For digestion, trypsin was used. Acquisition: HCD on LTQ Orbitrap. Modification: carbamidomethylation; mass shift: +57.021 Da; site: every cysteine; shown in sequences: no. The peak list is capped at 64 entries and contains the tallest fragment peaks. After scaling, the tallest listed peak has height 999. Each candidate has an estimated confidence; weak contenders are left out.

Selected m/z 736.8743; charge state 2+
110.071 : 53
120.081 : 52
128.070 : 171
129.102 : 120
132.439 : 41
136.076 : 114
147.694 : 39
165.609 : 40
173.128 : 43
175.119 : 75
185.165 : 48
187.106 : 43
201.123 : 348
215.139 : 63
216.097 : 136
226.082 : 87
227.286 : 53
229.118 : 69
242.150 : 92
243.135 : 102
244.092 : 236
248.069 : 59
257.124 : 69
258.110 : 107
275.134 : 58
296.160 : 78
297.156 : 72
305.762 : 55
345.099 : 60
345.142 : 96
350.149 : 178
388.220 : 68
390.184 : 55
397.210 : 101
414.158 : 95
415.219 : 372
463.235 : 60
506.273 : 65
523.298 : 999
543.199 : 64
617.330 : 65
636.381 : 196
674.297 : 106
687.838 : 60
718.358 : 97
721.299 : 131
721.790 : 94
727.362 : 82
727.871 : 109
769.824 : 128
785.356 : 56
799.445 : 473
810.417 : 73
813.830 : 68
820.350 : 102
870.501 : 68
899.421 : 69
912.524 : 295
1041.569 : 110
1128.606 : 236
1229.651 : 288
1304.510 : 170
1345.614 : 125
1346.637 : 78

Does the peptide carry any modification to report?
No modification to report.

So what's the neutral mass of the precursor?
Evaluating 2 × (m/z − 1.00728) gives 1471.734 Da.

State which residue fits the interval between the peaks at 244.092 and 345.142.
The interval measures 101.050 and matches threonine (T), residue mass 101.048.

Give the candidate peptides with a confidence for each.
#1 NETSEIYIPPGPR, 99%

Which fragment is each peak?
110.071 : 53 ?
120.081 : 52 ?
128.070 : 171 ?
129.102 : 120 ?
132.439 : 41 ?
136.076 : 114 Imm-Y
147.694 : 39 ?
165.609 : 40 ?
173.128 : 43 ?
175.119 : 75 y1+
185.165 : 48 ?
187.106 : 43 ?
201.123 : 348 ?
215.139 : 63 int(EI-CO)
216.097 : 136 a2+
226.082 : 87 b2-H2O+
227.286 : 53 ?
229.118 : 69 ?
242.150 : 92 ?
243.135 : 102 int(EI)
244.092 : 236 b2+
248.069 : 59 ?
257.124 : 69 ?
258.110 : 107 ?
275.134 : 58 ?
296.160 : 78 ?
297.156 : 72 ?
305.762 : 55 ?
345.099 : 60 ?
345.142 : 96 b3+
350.149 : 178 ?
388.220 : 68 ?
390.184 : 55 ?
397.210 : 101 ?
414.158 : 95 b4-H2O+
415.219 : 372 ?
463.235 : 60 ?
506.273 : 65 y5-NH3+
523.298 : 999 y5+
543.199 : 64 b5-H2O+
617.330 : 65 ?
636.381 : 196 y6+
674.297 : 106 b6+
687.838 : 60 ?
718.358 : 97 ?
721.299 : 131 ?
721.790 : 94 ?
727.362 : 82 ?
727.871 : 109 precursor-H2O++
769.824 : 128 ?
785.356 : 56 ?
799.445 : 473 y7+
810.417 : 73 ?
813.830 : 68 ?
820.350 : 102 ?
870.501 : 68 ?
899.421 : 69 ?
912.524 : 295 y8+
1041.569 : 110 y9+
1128.606 : 236 y10+
1229.651 : 288 y11+
1304.510 : 170 ?
1345.614 : 125 ?
1346.637 : 78 ?